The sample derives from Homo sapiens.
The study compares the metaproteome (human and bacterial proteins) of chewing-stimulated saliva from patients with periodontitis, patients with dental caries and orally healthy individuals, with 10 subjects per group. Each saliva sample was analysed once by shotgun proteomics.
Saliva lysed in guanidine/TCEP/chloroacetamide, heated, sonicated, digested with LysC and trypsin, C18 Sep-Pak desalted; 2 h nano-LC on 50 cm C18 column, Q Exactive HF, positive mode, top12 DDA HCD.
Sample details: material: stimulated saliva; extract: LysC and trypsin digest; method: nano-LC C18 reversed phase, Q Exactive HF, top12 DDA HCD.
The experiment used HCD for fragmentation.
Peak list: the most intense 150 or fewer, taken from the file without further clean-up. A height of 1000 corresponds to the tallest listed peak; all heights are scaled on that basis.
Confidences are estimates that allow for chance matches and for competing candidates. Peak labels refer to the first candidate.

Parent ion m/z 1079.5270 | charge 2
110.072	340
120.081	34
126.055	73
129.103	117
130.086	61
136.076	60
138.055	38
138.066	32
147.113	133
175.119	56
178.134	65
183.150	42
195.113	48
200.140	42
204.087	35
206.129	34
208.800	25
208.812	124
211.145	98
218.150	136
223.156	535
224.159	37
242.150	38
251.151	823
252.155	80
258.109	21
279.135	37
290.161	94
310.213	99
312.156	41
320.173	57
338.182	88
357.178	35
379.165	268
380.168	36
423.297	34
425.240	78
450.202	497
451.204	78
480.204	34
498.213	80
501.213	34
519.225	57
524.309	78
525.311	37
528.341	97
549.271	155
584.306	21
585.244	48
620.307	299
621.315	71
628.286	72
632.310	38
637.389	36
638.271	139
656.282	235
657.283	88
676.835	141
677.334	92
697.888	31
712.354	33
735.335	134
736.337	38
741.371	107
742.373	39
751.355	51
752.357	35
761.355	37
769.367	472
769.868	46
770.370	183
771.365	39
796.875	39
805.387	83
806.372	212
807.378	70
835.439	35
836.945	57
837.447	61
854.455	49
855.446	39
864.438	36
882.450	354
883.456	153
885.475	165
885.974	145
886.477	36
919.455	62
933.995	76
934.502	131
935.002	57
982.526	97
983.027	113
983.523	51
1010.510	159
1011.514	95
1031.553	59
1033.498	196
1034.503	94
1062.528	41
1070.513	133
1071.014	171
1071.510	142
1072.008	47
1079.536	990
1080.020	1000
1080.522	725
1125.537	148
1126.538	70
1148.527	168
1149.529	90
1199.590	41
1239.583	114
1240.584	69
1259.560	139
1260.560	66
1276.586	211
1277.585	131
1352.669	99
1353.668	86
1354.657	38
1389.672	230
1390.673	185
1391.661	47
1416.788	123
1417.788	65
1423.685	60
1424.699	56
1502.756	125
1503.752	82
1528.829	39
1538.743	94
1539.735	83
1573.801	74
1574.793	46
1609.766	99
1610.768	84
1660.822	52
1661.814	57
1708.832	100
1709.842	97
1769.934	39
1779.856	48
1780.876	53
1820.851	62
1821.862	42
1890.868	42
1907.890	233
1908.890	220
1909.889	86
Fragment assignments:
147.113 → y(1) +K
218.150 → y(2) +A
805.387 → y(8)
1033.498 → y(10) +N[+0.9840]I
1148.527 → y(11) +D
1276.586 → y(12) +Q
1389.672 → y(13) +L
1502.756 → y(14) +L
1573.801 → y(15) +A
1660.822 → y(16) +S
1820.851 → y(17) +C[+57.0215]
1907.890 → y(18) +S
251.151 → b(2) +HL
338.182 → b(3) +S
498.213 → b(4) +C[+57.0215]
585.244 → b(5) +S
656.282 → b(6) +A
769.367 → b(7) +L
882.450 → b(8) +L
1010.510 → b(9) +Q
1125.537 → b(10) +D
129.103 → y(1)-H2O
130.086 → y(1)-NH3
200.140 → y(2)-H2O
1259.560 → y(12)-NH3
1890.868 → y(18)-NH3
320.173 → b(3)-H2O
480.204 → b(4)-H2O
638.271 → b(6)-H2O
751.355 → b(7)-H2O
864.438 → b(8)-H2O
761.355 → b(14)-H2O(2+)
796.875 → b(15)-H2O(2+)
223.156 → a(2)
628.286 → a(6)
741.371 → a(7)
854.455 → a(8)
1070.513 → p-H2O(2+)
242.150 → internal LQ
258.109 → internal ADA
357.178 → internal LQD
110.072 → H immonium
224.159 → a(2) M+1
252.155 → b(2) M+1
657.283 → b(6) M+1
742.373 → a(7) M+1
752.357 → b(7)-H2O M+1
770.370 → b(7) M+1
883.456 → b(8) M+1
1011.514 → b(9) M+1
1034.503 → y(10) M+1
1071.014 → p-H2O(2+) M+1
1071.510 → p-H2O(2+) M+2
1072.008 → p-H2O(2+) M+3
1126.538 → b(10) M+1
1149.529 → y(11) M+1
1260.560 → y(12)-NH3 M+1
1277.585 → y(12) M+1
1390.673 → y(13) M+1
1503.752 → y(14) M+1
1574.793 → y(15) M+1
1661.814 → y(16) M+1
1821.862 → y(17) M+1
1908.890 → y(18) M+1
1909.889 → y(18) M+2
Candidate: HLSC[+57.0215]SALLQDN[+0.9840]IADAVAC[+57.0215]AK
How sure: highly likely
Modified residues: carbamidomethylation on C4, deamidation on N11 and carbamidomethylation on C18; Calculated mass: 2157.0194 Da; Error: +9.3 ppm; Share of listed intensity explained: 48%; Protein's organism: Homo sapiens; Residues the ladder does not order: H1-L2, N11-I12, A13-C18